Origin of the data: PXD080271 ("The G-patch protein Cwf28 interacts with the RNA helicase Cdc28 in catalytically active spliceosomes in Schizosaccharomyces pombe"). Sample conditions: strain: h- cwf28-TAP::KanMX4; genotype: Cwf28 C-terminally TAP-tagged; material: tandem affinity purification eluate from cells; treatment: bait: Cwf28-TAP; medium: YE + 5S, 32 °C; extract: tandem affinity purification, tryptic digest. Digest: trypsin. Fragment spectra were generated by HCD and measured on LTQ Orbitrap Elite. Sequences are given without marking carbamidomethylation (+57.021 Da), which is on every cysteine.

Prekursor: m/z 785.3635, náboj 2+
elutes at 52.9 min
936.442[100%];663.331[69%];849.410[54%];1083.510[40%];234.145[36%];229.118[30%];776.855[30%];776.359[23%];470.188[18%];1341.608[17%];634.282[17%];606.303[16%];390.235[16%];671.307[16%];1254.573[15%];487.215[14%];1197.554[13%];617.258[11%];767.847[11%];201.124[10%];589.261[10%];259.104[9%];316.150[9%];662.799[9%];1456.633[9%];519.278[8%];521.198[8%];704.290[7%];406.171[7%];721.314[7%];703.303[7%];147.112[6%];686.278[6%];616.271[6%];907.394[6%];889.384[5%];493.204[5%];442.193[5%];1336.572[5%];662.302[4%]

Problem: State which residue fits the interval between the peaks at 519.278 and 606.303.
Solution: The residue mass of serine (S) is 87.032, which matches the gap of 87.025.

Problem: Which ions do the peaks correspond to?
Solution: 147.112 [y1]; 234.145 [y2]; 390.235 [y4]; 519.278 [y5]; 606.303 [y6]; 663.331 [y7]; 849.410 [y8]; 936.442 [y9]; 1083.510 [y10]; 1197.554 [y11]; 1254.573 [y12]; 1341.608 [y13]; 671.307 [y13^2]; 1456.633 [y14]; 229.118 [b2]; 316.150 [b3]; 487.215 [b5]; 634.282 [b6]; 721.314 [b7]; 907.394 [b8]; 1336.572 [b13]; 662.302 [y13-18^2]; 662.799 [y13-17^2]; 470.188 [b5-17]; 616.271 [b6-18]; 617.258 [b6-17]; 703.303 [b7-18]; 704.290 [b7-17]; 889.384 [b8-18]; 201.124 [a2]; 776.359 [parent-18^2]; 776.855 [parent-17^2]; 259.104 [internal SGN]; 406.171 [internal SGNF]

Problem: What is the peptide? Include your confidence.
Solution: LDSGNFSWGSEGVSK (prob. 99%)